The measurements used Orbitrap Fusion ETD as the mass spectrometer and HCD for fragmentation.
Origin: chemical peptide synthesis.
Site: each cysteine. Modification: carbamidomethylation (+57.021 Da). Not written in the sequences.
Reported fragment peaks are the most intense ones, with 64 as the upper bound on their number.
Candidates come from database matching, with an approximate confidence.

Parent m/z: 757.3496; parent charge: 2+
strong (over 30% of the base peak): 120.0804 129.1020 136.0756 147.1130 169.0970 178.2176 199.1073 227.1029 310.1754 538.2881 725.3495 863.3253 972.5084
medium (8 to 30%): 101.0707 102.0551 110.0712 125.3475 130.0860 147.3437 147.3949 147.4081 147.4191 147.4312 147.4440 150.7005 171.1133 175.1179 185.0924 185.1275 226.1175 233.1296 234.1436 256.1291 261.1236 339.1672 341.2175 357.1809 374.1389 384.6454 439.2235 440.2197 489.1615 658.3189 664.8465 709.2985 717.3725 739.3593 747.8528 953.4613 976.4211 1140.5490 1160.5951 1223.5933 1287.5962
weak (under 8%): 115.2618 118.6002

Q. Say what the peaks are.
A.
* 147.1130 = y1+ +K
* 310.1754 = y2+ +Y
* 439.2235 = y3+ +E
* 538.2881 = y4+ +V
* 1140.5490 = y9+
* 1287.5962 = y10+ +M(+15.99)
* 227.1029 = b2+ +PE
* 374.1389 = b3+ +M(+15.99)
* 489.1615 = b4+ +D
* 863.3253 = b7+ +TCI
* 976.4211 = b8+ +I
* 129.1020 = y1-H2O+
* 130.0860 = y1-NH3+
* 1223.5933 = y10-CH4SO+
* 199.1073 = a2+
* 725.3495 = parent-CH4SO++
* 102.0551 = immonium E
* 136.0756 = immonium Y

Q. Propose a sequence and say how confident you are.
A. PEM(+15.99)DTCIIVEYK
Reliability: 99%